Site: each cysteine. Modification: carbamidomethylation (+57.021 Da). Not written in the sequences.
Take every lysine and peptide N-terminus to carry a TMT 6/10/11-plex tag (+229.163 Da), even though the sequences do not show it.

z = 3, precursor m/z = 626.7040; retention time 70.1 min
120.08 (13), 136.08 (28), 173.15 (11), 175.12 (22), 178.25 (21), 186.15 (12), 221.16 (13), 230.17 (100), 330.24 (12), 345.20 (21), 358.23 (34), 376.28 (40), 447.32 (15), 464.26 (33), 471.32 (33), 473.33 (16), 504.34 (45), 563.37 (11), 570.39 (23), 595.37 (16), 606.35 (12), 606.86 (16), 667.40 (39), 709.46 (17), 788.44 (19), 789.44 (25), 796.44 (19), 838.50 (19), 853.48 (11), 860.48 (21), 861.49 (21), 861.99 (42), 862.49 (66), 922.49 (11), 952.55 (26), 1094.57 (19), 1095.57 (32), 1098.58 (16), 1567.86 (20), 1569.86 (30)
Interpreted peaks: [(376.28, "y1"), (447.32, "y2"), (504.34, "y3"), (667.40, "y4"), (796.44, "y5"), (358.23, "b1"), (471.32, "b2"), (570.39, "b3"), (606.35, "b8(2+)"), (709.46, "b4-17"), (838.50, "b5-17"), (952.55, "b6-17"), (330.24, "a1"), (136.08, "Imm-Y"), (230.17, "intact tag"), (606.86, "b8(2+) M+1")]
Rank 1: QIVRENLEYGAK 0.99
PTMs: only the fixed ones
Calculated monoisotopic mass: 1877.0776 Da
Error: +6.7 ppm
Bond coverage: 8 of 11
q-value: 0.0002
Species: Desulfitobacterium hafniense
Precursor neutral mass: 1877.090 Da

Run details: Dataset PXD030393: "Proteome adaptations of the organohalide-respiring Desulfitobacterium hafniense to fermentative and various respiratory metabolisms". The sample comes from Desulfitobacterium hafniense DCB-2. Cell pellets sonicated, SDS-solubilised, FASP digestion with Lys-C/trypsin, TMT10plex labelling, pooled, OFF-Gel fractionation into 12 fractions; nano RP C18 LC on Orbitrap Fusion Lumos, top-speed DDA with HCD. Sample details: strain: DCB-2; material: cells; extract: OFF-Gel peptide fraction; fraction: 07. The digest was prepared with trypsin. The mass spectrometer used was Orbitrap Fusion Lumos, with HCD as the fragmentation method.